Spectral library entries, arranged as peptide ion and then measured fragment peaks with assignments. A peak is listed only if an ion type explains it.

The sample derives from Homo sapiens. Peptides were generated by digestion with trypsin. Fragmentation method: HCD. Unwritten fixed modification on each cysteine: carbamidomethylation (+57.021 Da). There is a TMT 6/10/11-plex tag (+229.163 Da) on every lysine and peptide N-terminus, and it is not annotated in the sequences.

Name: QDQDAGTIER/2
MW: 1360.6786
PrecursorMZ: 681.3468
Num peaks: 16
158.09 202 y1-NH3
175.12 999 y1
215.14 148 TI internal
230.17 824 whole tag
243.13 165 IE internal
330.23 146 a1
358.23 176 b1
473.26 293 b2
646.35 845 y6
672.83 245 prec-NH3++
716.34 760 b4
787.38 198 b5
844.40 183 b6
889.44 334 y8
917.45 197 a7
945.44 279 b7
Match probability: 0.99